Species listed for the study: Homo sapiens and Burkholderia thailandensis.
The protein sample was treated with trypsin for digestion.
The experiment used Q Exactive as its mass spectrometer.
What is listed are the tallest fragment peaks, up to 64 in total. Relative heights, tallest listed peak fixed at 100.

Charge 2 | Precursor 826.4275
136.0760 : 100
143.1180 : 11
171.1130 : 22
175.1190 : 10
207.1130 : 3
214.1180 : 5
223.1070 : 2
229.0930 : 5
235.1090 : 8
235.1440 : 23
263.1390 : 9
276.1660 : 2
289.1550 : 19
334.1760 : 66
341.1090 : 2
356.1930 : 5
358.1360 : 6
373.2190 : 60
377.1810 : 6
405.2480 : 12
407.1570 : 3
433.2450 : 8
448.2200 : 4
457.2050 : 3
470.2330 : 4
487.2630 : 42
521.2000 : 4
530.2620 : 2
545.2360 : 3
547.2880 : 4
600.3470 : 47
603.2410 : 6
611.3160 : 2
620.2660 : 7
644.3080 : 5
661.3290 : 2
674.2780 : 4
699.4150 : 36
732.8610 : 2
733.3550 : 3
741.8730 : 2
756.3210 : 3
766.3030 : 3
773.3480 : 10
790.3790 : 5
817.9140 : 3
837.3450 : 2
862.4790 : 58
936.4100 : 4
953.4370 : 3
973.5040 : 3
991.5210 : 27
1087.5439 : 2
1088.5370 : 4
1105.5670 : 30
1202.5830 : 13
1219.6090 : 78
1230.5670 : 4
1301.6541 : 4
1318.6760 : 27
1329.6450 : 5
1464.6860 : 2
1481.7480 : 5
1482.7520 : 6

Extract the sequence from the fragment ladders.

Precursor m/z 826.4275, charge 2+, neutral mass 1650.840 Da.

The y ladder begins at 19.018 (water plus a proton) and is read from the C-terminus:
y1 175.1190: +156.1012 = R
y2 276.1660: +101.0470 = T
y3 373.2190: +97.0530 = P
y4 487.2630: +114.0440 = N
y5 600.3470: +113.0840 = L/I
y6 699.4150: +99.0680 = V
y7 862.4790: +163.0640 = Y
y8 991.5210: +129.0420 = E
y9 1105.5670: +114.0460 = N
y10 1219.6090: +114.0420 = N
y11 1318.6760: +99.0670 = V
y12 1481.7480: +163.0720 = Y
Final y -> MH+: 170.10 = possibly A + V, or G + L/I

In the b series, reading runs from the N-terminus and begins at a proton (1.007):
b2 171.1130: +170.1057 = possibly A + V, or G + L/I
b3 334.1760: +163.0630 = Y
b4 433.2450: +99.0690 = V
b5 547.2880: +114.0430 = N
b6 661.3290: +114.0410 = N
b7 790.3790: +129.0500 = E
b8 953.4370: +163.0580 = Y

These steps get as far as <170.1057>YVNNEYVLNPTR, leaving the gaps open. Each L may be isoleucine.

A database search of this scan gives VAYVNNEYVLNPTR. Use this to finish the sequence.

170.1057: VA, 170.106 by calculation
The peptide's calculated mass is 1650.837 Da.

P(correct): 0.99
What each peak is:
y1	175.12
y2	276.17
y3	373.22
y4	487.26
y5	600.35
y6	699.42
y7	862.48
y8	991.52
y9	1105.57
y10	1219.61
y11	1318.68
y12	1481.75
b2	171.11
b3	334.18
b4	433.25
b5	547.29
b6	661.33
b7	790.38
b8	953.44
y3-17	356.19
y4-17	470.23
y8-18	973.50
y9-17	1088.54
y10-17	1202.58
y11-17	1301.65
y12-17(2+)	732.86
b5-17	530.26
b6-17	644.31
b7-17	773.35
b8-17	936.41
a2	143.12
a4	405.25
prec-17(2+)	817.91
internal AY-28	207.11
internal VN	214.12
internal NN	229.09
internal AY	235.11
internal YV-28	235.14
internal YV	263.14
internal NNE	358.14
internal YVN	377.18
internal NEY	407.16
internal AYVN	448.22
internal VNNE	457.21
internal NNEY	521.20
imm. Y	136.08
y12 13C	1482.75